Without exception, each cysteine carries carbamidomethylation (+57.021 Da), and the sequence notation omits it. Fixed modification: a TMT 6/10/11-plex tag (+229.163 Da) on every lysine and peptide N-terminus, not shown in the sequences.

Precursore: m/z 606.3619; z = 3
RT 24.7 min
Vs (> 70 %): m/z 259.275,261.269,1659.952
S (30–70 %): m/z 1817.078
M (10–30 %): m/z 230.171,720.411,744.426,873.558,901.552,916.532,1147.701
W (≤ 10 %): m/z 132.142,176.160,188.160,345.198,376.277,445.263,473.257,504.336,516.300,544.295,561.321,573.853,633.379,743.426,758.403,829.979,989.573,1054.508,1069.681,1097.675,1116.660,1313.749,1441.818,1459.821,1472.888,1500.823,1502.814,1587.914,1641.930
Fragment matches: 230.171 [tag ion], 345.198 [b1], 376.277 [y1], 445.263 [a2], 473.257 [b2], 504.336 [y2], 516.300 [a3], 544.295 [b3], 633.379 [y3], 720.411 [y4], 873.558 [a4], 901.552 [b4], 916.532 [y6], 1069.681 [a6], 1097.675 [b6], 1313.749 [b8], 1441.818 [b9], 1472.888 [y9], 1817.078 [precursor]
What it could be:
  DQAKPVSEQK | confident, 99%
Elemental formula: C71[13C]12H140N17[15N]3O24; Error: -1.3 ppm; Explained intensity: 36%; Bond coverage: 8 of 9; From protein: Dihydrolipoyllysine-residue acetyltransferase component of acetoin cleaving system (acoC, O31550); Residues: 161-170; Species: Bacillus subtilis; Neutral mass: 1816.064 Da; Order not fixed by the main ion series: P5-V6

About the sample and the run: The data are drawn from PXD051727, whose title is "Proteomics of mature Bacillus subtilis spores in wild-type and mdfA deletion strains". Origin (species): Bacillus subtilis PY79. The sample: strain: PY79; material: mature spores; extract: high pH reversed-phase peptide fraction; fraction: 3. The proteins had been digested by trypsin. Instrument used: Orbitrap Fusion.